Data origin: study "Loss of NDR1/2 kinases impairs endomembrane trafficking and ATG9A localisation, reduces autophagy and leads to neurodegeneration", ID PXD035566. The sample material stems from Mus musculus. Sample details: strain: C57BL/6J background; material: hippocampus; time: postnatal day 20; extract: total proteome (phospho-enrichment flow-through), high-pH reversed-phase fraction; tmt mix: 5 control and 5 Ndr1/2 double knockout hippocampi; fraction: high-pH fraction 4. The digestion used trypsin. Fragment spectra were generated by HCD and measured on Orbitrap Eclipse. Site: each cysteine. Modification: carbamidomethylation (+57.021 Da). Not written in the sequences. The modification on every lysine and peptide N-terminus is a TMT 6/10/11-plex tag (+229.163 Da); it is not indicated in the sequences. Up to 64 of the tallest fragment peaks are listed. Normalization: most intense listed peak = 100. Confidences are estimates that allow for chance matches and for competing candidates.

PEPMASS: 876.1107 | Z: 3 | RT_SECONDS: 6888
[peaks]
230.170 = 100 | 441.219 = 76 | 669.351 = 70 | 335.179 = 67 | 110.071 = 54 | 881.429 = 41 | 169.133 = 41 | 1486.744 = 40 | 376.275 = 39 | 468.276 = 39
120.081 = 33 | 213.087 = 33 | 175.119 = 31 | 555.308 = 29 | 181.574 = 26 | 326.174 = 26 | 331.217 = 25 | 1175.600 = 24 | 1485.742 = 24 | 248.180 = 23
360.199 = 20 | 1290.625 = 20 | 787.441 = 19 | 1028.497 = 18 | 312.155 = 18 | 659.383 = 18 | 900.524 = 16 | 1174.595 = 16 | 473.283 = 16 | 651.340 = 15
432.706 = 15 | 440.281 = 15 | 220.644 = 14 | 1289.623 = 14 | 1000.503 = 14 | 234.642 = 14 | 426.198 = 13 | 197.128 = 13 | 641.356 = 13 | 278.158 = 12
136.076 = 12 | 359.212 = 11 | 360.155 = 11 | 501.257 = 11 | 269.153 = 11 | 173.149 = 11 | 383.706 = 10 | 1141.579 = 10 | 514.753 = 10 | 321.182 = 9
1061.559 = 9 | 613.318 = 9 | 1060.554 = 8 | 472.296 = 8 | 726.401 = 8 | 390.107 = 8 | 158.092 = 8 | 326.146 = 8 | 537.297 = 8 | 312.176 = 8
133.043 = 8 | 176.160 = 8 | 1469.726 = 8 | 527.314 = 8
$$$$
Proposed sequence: THSNPDFLPVDNCLQSVLGQR
Confidence: near certain
Other contenders: none in contention
Elemental formula: C110[13C]4H181N32[15N]O36S
Calculated monoisotopic mass: 2625.3172 Da
Explained intensity: 83%
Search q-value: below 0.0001
From protein: Striatin-interacting protein 1 (Strip1, Q8C079)
Residues: 786-806
Organism: Mus musculus
Interpreted peaks:
- immonium H, 110.071
- immonium F, 120.081
- immonium C(cam), 133.043
- y1-NH3, 158.092
- internal-PV-CO, 169.133
- y1, 175.119
- internal-PV, 197.128
- internal-PD, 213.087
- whole tag, 230.170
- b2++, 234.642
- b3-H2O++, 269.153
- b3++, 278.158
- internal-PVD, 312.155
- b4-H2O++, 326.174
- b1, 331.217
- b4++, 335.179
- internal-PDF, 360.155
- y3, 360.199
- b5++, 383.706
- internal-DNC, 390.107
- internal-PVDN, 426.198
- b6-NH3++, 432.706
- a2, 440.281
- b6++, 441.219
- b2, 468.276
- y4, 473.283
- b7++, 514.753
- a3, 527.314
- b3-H2O, 537.297
- b3, 555.308
- a4, 641.356
- b4-H2O, 651.340
- y6, 659.383
- b4, 669.351
- y7, 787.441
- b6, 881.429
- y8, 900.524
- a7, 1000.503
- b7, 1028.497
- y9, 1060.554
- y9 iso1, 1061.559
- b8, 1141.579
- y10, 1174.595
- y11, 1289.623
- y11 iso1, 1290.625
- y13, 1485.742
- y13 iso1, 1486.744